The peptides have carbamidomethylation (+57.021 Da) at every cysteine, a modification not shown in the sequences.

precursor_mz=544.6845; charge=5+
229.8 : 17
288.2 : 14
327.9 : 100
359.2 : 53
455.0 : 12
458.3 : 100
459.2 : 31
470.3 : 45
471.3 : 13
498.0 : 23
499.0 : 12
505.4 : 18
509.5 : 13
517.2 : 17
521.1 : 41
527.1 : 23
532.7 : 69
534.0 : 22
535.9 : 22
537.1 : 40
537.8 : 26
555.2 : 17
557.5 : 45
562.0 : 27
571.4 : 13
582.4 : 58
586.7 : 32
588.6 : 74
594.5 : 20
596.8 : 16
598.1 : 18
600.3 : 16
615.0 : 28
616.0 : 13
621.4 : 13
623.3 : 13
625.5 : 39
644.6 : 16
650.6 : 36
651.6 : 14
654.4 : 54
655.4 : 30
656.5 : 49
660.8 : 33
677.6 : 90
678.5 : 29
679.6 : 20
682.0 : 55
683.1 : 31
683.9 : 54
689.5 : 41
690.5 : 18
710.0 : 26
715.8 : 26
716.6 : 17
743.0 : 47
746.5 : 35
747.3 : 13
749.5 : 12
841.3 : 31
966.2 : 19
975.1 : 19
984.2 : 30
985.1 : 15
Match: KTFSHELSDFGLESTTGEVPVVAIR
Match probability: 0.99
Chemical formula: C121H191N31O40
Calculated mass: 2718.3865 Da
Precursor mass error: -0.1 ppm
Explained intensity: 40%
Protein: Protein disulfide-isomerase A3 (Pdia3, P27773)
Measured neutral mass: 2718.386 Da
Order not shown by the fragments: K1-F10, G17-E18, I24-R25
Annotated peaks:
mz,ion
288.2,y2 +IR
359.2,y3 +A
458.3,y4 +V
229.8,y4^2+
557.5,y5 +V
654.4,y6 +P
327.9,y6^2+
571.4,y11^2+
615.0,y12^2+ +S
596.8,b10^2+
625.5,b11^2+ +G
682.0,b12^2+ +L
746.5,b13^2+ +E
527.1,b14^3+ +S
594.5,b16^3+ +TT
984.2,b18^2+ +GE
656.5,b18^3+
689.5,b19^3+ +V
975.1,b18-H2O^2+
459.2,y4 13C
655.4,y6 13C

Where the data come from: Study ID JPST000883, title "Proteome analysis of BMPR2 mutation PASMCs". The sample under study is from Mus musculus. Sample conditions: material: pulmonary artery smooth muscle cells; treatment: hypoxia. Proteins were digested with trypsin. The peptides were measured on Orbitrap Fusion ETD. Fragments were measured at unit resolution, so match them within 0.5 m/z.